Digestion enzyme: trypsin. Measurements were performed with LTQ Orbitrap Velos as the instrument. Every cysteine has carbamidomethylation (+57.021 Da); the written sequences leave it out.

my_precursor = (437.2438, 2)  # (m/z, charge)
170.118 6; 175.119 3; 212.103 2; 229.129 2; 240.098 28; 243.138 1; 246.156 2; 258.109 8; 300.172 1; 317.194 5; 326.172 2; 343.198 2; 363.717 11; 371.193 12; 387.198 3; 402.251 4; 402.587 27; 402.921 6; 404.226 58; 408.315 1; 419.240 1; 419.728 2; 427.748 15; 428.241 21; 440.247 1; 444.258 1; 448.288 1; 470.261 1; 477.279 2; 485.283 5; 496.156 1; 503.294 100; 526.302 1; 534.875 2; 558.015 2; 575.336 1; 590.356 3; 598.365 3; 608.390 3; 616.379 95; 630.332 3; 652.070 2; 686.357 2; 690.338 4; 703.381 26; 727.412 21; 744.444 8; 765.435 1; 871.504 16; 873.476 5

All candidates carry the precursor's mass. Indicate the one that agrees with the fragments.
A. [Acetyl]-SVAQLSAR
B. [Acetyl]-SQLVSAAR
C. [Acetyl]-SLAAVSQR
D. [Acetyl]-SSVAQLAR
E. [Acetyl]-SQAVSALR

B

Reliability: near certain, 99%
Peak annotations:
mz,ion
175.119,y1
246.156,y2
317.194,y3
404.226,y4
503.294,y5
616.379,y6
744.444,y7
258.109,b2
371.193,b3
470.261,b4
229.129,y2-NH3
387.198,y4-NH3
485.283,y5-H2O
598.365,y6-H2O
727.412,y7-NH3
363.717,y7-H2O^2
240.098,b2-H2O
343.198,a3
428.241,parent-H2O^2
873.476,parent